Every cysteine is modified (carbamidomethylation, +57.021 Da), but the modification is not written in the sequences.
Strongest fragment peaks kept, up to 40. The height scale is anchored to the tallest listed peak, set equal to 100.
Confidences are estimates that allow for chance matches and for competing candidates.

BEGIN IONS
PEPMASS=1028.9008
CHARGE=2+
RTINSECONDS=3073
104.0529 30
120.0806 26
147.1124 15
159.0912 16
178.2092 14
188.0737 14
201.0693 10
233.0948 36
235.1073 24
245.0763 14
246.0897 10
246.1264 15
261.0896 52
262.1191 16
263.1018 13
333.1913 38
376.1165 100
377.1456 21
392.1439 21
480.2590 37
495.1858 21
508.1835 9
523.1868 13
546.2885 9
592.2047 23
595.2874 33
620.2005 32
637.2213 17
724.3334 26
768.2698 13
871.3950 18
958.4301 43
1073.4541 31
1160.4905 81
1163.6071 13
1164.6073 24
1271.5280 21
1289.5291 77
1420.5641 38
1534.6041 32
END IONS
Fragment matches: 104.0529 Imm-M, 120.0806 Imm-F, 147.1124 y1, 159.0912 Imm-W, 233.0948 a2, 235.1073 internal-SF, 245.0763 internal-ED, 246.0897 internal-NM, 261.0896 b2, 262.1191 internal-FN, 263.1018 internal-DF, 333.1913 y2, 376.1165 b3, 377.1456 internal-DFN, 392.1439 internal-EDF, 480.2590 y3, 495.1858 a4, 508.1835 internal-DFNM, 523.1868 b4, 595.2874 y4, 620.2005 b5-NH3, 637.2213 b5, 724.3334 y5, 768.2698 b6, 871.3950 y6, 958.4301 y7, 1073.4541 y8, 1160.4905 y9, 1271.5280 y10-H2O, 1289.5291 y10, 1420.5641 y11, 1534.6041 y12
Shortlist:
  MEDFNMESDSFEDFWK [99%]
Formula: C91H121N19O32S2
Theoretical neutral mass: 2055.7866 Da
Error: +0.2 ppm
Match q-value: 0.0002
Order not fixed by the main ion series: M1-E2

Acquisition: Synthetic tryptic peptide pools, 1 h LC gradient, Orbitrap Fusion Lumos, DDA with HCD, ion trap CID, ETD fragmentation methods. Sample details: run type: standard; material: synthetic tryptic peptide pool. Fragmented by HCD. Sample: chemically synthesised peptides.